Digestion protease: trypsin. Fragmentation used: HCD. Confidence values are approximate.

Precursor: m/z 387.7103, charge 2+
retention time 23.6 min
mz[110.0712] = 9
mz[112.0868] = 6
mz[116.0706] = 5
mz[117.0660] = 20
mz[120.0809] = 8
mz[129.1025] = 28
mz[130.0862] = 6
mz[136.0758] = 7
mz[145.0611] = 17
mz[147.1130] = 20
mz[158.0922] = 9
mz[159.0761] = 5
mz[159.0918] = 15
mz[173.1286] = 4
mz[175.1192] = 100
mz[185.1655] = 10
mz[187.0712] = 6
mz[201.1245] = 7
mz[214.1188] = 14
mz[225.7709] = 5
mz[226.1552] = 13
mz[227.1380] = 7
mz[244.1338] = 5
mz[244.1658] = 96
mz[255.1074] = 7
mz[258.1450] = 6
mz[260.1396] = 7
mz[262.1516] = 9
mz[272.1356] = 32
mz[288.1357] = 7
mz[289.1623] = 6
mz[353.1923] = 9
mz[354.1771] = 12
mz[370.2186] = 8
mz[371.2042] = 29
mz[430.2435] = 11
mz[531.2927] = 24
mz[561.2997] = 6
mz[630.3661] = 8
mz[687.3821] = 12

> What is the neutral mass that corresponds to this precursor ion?
First m/z − 1.00728, then × 2: 773.406 Da.

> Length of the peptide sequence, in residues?
A total of 7 residues.

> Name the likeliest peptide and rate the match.
SGVTWPK - 99%

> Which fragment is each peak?
147.1130  y1
244.1658  y2
430.2435  y3
531.2927  y4
630.3661  y5
687.3821  y6
145.0611  b2
129.1025  y1-H2O
130.0862  y1-NH3
226.1552  y2-H2O
227.1380  y2-NH3
117.0660  a2
258.1450  int. GVT
159.0918  W immonium